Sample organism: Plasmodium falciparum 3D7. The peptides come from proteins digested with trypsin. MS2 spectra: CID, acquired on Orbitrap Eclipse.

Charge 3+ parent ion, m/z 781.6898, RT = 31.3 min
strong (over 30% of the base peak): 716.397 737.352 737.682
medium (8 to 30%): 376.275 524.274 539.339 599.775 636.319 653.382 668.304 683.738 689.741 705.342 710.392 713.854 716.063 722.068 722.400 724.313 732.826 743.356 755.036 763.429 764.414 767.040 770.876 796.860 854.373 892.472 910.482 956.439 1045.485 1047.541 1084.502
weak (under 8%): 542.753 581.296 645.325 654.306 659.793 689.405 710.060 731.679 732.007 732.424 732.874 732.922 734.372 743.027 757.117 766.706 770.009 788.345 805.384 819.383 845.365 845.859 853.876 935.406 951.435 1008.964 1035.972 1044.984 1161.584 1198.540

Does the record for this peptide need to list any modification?
Yes, this peptide carries a TMT 6/10/11-plex tag on the N-terminus, phosphorylation on S4 and a TMT 6/10/11-plex tag on K14.

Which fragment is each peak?
ion	m/z
y5+	910.482
b10-H3PO4++	732.826
y3+	653.382
b3+	636.319
b9-H3PO4++	668.304
y6++	524.274
y1+	376.275
y4-NH3+	764.414
y6+	1047.541
b6-H3PO4+	956.439
y2+	539.339
b11-H3PO4++	796.860
b4-H3PO4+	705.342
y11++	854.373
b8-H3PO4++	599.775
y10++	770.876
b7-H3PO4+	1084.502
y5-H2O+	892.472
y9++	713.854
y4-H2O+	763.429
b5-H3PO4+	819.383
y7++	581.296
b12-H3PO4++	853.876
y8++	645.325
b7-H3PO4++	542.753
y7+	1161.584
y11-H2O++ 13C	845.859
b8-H3PO4+	1198.540
b13-H3PO4++	935.406
y11-H2O++	845.365
y11-H3PO4++	805.384
y13-H3PO4++	951.435

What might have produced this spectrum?
* (+229.16)-NYES(+79.97)NHQNHEQNYK(+229.16), confident, 99%

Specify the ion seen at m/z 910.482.
At m/z 910.482: y5+, corresponding to the last 5 residues (EQNYK), charge 1+.